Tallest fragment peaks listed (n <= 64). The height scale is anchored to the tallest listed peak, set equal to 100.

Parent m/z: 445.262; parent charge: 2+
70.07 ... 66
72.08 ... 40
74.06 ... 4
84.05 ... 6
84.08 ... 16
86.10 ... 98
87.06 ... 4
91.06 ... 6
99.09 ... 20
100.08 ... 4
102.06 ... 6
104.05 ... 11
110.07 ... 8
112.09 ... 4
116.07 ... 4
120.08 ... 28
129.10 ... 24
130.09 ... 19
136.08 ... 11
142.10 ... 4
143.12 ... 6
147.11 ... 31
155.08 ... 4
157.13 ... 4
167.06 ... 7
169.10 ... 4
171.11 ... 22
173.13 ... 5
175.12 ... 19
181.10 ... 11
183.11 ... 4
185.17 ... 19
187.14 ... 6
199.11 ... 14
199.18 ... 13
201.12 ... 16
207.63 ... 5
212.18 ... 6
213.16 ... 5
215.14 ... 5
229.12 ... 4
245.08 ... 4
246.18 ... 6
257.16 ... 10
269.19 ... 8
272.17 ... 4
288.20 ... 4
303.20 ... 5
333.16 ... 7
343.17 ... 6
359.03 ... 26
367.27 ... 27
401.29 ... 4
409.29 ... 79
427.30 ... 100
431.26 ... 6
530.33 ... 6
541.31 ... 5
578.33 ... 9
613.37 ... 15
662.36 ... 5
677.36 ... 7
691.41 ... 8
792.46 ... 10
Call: PTIFANVK - 90%; or LVM(ox)ELIR - 5%
Another sequence also explains some of the peaks.
Formula: C42H68N10O11
Intensity explained: 44%
Observed mass: 888.509 Da
Order not shown by the fragments: A5-N6
Fragment assignments (best match): 86.10 = imm. L/I, 70.07 = imm. P, 72.08 = imm. V, 147.11 = y1, 120.08 = imm. F, 129.10 = y1-18, 171.11 = a2, 130.09 = y1-17, 84.08 = imm. K-17, 199.11 = b2, 181.10 = b2-18, 792.46 = y7, 578.33 = y5, 691.41 = y6, 333.16 = int. FAN, 431.26 = y4, 246.18 = y2, 74.06 = imm. T, 87.06 = imm. N

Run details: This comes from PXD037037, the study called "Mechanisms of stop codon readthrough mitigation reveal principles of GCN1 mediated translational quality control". Species in the dataset: Caenorhabditis elegans and Homo sapiens. Enzymatic digestion was performed using trypsin. Fragmentation was carried out by HCD, with Q Exactive HF as the instrument.